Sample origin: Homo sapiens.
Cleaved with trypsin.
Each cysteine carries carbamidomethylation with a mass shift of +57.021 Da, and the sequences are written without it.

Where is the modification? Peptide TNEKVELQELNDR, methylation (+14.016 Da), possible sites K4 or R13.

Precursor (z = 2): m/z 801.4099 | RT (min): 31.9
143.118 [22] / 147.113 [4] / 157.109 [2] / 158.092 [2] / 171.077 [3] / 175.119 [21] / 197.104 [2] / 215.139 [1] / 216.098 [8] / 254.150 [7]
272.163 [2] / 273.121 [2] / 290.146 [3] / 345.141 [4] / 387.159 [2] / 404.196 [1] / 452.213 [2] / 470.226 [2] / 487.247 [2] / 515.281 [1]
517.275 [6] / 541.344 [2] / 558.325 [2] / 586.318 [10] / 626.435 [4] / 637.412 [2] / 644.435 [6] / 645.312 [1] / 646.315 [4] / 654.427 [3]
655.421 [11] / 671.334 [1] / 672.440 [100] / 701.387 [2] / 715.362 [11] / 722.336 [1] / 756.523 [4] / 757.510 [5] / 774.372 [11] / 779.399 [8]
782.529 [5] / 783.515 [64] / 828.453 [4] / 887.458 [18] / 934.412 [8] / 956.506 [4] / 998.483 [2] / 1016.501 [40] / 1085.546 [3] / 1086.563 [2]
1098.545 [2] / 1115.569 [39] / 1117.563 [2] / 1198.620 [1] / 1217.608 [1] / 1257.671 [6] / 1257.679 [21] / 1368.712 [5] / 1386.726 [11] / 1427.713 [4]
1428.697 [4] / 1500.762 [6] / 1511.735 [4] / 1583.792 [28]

Modification site K4, peptide TNEK(+14.02)VELQELNDR. ion(s): y1 at 175.119, y8 at 1016.501 and y9 at 1115.569 | fits: K4 | does not fit: R13.

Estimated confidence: fairly confident
Peak annotations:
157.109  y1-18
158.092  y1-17
175.119  y1
216.098  b2
254.150  internal-EK(+14.02)-18
272.163  internal-EK(+14.02)
273.121  y2-17
290.146  y2
345.141  b3
387.159  y3-17
470.226  b4-17
487.247  b4
517.275  y4
558.325  a5
586.318  b5
646.315  y5
715.362  b6
774.372  y6
828.453  b7
887.458  y7
956.506  b8
998.483  y8-18
1016.501  y8
1085.546  b9
1098.545  y9-17
1115.569  y9
1198.620  b10
1257.679  y10
1368.712  y11-18
1386.726  y11
1427.713  b12
1500.762  y12